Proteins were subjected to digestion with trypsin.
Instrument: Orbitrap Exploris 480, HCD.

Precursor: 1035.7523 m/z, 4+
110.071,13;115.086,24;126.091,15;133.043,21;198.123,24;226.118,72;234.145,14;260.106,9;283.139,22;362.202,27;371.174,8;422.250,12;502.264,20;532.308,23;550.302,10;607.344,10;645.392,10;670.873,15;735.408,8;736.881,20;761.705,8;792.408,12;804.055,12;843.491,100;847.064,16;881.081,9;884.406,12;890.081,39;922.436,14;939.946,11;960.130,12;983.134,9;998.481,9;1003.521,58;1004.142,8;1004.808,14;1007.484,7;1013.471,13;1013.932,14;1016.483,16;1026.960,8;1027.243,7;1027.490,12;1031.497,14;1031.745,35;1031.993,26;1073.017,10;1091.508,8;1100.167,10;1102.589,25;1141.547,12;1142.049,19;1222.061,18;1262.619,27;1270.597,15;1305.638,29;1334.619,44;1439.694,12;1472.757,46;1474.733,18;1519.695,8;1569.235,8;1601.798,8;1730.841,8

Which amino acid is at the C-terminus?
That is lysine (K).

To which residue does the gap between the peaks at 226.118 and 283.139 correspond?
Spacing 57.021 -> glycine (G), residue mass 57.021.

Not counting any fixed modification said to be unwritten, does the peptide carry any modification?
Reportable modification: yes; carbamidomethylation on C14, carbamidomethylation on C15, carbamidomethylation on C25, carbamidomethylation on C27 and acetylation on K31.

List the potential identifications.
  PQGPQQRPPLLQQC(+57.02)C(+57.02)NELHQEEPLC(+57.02)VC(+57.02)PTLK(+42.01)GASK | highly likely, 90%

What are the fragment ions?
y(8)	843.491
b(2)	226.118
y(9)	1003.521
y(13)	1472.757
b(22) 2+	1334.619
b(22) 3+	890.081
parent-NH3 4+ isotope	1031.745
y(33) 3+	1305.638
y(4)	362.202
y(11)	1262.619
parent-NH3 4+ 2nd isotope	1031.993
y(10)	1102.589
a(2)	198.123
y(5)	532.308
b(3)	283.139
immonium C(cam)	133.043
y(9) 2+	502.264
y(13) 2+	736.881
b(19) 2+ isotope	1142.049
b(21) 3+	847.064
b(17) 2+	1016.483
b(12) 2+	670.873
immonium K(ac)-NH3	126.091
parent-NH3 4+	1031.497
b(23) 3+	922.436
y(2)	234.145
b(25) 3+	1013.471
immonium H	110.071
b(24) 2+	1439.694
b(19) 2+	1141.547
b(7)	792.408
b(20) 3+	804.055
b(24) 3+	960.130
y(8) 2+	422.250
b(10) 2+	550.302
y(6)	645.392
b(18) 2+	1073.017
internal C(+57.02)V	260.106
y(17) 2+	998.481
y(14)	1601.798
y(15)	1730.841
internal PLC(+57.02)	371.174
b(25) 2+	1519.695
b(26) 2+	1569.235